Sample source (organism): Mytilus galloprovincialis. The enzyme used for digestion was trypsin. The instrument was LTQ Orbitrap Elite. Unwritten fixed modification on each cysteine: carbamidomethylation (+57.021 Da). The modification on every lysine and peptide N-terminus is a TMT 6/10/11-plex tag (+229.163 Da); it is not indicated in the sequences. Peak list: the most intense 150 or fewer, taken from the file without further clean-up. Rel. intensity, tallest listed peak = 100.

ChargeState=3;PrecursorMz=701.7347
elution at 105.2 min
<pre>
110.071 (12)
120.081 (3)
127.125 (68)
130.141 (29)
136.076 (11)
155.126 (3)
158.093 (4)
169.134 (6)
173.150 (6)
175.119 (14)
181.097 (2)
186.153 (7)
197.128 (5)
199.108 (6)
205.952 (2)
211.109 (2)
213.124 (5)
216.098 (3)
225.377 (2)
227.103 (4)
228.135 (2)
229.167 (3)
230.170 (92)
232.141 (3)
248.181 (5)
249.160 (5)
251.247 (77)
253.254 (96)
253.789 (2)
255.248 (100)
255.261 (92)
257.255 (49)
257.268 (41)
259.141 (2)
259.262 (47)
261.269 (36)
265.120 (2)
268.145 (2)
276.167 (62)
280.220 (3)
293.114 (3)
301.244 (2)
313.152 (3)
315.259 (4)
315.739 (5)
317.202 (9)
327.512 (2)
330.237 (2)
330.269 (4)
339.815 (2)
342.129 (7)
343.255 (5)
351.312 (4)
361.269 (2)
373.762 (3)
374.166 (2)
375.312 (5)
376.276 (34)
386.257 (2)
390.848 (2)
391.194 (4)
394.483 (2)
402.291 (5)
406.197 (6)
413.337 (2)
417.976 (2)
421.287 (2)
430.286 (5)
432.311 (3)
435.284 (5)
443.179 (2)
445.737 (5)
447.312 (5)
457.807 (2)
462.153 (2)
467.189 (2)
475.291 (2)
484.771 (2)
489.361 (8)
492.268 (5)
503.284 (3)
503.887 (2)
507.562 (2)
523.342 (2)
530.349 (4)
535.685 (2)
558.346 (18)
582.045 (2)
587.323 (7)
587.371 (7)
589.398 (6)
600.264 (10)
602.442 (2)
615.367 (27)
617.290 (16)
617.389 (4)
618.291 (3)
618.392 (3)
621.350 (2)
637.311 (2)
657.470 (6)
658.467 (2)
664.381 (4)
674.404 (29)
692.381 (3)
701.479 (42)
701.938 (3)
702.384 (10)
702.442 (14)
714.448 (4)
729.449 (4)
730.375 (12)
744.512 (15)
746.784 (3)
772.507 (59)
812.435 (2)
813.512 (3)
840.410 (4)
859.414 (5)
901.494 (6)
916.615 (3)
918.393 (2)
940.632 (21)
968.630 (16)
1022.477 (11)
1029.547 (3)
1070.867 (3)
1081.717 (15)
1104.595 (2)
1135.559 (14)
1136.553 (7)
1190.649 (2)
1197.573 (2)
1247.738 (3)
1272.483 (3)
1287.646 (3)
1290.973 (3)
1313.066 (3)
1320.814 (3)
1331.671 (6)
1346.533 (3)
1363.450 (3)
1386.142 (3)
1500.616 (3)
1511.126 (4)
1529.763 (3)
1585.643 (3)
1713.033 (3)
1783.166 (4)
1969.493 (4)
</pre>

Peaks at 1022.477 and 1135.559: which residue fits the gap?
The gap comes to 113.082. The residue that fits is leucine or isoleucine (L/I), residue mass 113.084.

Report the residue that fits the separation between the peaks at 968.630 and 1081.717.
A gap of 113.087 fits leucine or isoleucine (L/I), residue mass 113.084.

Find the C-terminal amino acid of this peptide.
Arginine [R].

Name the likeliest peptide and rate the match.
KANPVLYEIPEDTR - confident, 99%

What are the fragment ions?
tag reporter at 127.125, tag reporter at 130.141, imm. Y at 136.076, y1-NH3+ at 158.093, y1+ at 175.119, cleaved tag at 230.170, y2-NH3+ at 259.141, y2+ at 276.167, internal PED at 342.129, y3-NH3+ at 374.166, y3+ at 391.194, internal LYE at 406.197, b4++ at 435.284, internal PEDT at 443.179, y5-NH3+ at 600.264, y5+ at 617.290, y5+ 13C at 618.291, y6+ at 730.375, a3+ at 744.512, b3+ at 772.507, y7+ at 859.414, a5+ at 940.632, b5+ at 968.630, y8+ at 1022.477, b6+ at 1081.717, y9+ at 1135.559, y9+ 13C at 1136.553

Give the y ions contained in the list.
y1, y2, y3, y5, y6, y7, y8 and y9.

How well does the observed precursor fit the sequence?
The calculated value is m/z 701.7332, and the resulting error is +2.1 ppm.

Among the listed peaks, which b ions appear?
b3, b4, b5 and b6.